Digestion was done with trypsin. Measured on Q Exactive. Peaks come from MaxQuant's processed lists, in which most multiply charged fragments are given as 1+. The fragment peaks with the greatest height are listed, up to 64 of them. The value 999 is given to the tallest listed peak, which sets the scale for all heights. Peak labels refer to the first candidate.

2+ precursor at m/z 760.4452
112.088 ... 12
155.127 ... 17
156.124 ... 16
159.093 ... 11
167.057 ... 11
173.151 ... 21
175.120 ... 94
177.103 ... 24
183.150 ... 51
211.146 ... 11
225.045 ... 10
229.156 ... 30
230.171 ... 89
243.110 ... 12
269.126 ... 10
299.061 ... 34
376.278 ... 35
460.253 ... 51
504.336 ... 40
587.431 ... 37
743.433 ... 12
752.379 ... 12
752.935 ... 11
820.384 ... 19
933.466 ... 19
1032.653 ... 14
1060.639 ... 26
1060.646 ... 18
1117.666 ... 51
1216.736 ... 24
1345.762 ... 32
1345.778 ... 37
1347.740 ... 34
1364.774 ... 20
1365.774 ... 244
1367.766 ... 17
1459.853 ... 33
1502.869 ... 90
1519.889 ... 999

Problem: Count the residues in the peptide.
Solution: 10 amino acid residues.

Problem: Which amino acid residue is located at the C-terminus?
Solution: Arginine, written R.

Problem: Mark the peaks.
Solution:
* 112.088 = imm R-NH3
* 175.120 = y1
* 230.171 = tag ion
* 460.253 = y4
* 587.431 = b1
* 820.384 = y8
* 933.466 = y9
* 1032.653 = a6
* 1060.639 = b6
* 1117.666 = b7
* 1216.736 = b8
* 1345.778 = b9
* 1519.889 = precursor

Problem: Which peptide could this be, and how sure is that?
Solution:
1) (tmt)-K(tmt)ISSGEGVER 0.99

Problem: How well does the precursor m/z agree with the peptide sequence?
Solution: From the calculated m/z, 760.4459, an error of -0.9 ppm follows.

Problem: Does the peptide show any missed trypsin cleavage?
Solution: Missed after K1; count 1.